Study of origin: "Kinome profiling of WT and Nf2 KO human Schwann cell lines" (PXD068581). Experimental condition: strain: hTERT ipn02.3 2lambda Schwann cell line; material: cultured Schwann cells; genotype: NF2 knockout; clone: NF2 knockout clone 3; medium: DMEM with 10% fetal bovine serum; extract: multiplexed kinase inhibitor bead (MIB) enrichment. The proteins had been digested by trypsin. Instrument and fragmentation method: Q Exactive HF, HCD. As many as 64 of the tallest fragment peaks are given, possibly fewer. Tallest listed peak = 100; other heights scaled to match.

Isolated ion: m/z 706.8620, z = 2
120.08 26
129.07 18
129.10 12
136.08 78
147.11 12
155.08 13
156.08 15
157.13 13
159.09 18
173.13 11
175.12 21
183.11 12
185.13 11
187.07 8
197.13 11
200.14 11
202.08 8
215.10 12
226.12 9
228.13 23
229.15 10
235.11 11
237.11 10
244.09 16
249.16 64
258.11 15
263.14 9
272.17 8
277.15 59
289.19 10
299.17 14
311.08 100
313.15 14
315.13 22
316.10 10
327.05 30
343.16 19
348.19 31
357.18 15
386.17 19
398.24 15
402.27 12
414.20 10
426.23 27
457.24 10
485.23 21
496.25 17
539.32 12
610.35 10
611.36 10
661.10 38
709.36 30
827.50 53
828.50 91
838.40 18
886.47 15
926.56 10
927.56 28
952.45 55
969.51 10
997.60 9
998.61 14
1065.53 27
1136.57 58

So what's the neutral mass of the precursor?
It comes to 1411.709 Da, via (m/z − 1.00728) × 2.

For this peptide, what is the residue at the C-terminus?
R, arginine.

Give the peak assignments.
[(175.12, "y1 +R"), (496.25, "y4 +SSF"), (709.36, "y6 +NV"), (838.40, "y7 +E"), (952.45, "y8 +N"), (1065.53, "y9 +L"), (1136.57, "y10 +A"), (277.15, "b2 +IY"), (348.19, "b3 +A"), (249.16, "a2"), (299.17, "int(ALN)"), (343.16, "int(ENV)"), (357.18, "int(LNE)"), (120.08, "imm. F"), (136.08, "imm. Y")]

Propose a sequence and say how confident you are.
1. IYALNENVSSFR, probability 99%

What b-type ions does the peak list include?
b2 and b3.

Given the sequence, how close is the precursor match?
m/z calculated: 706.8621. Resulting error: -0.1 ppm.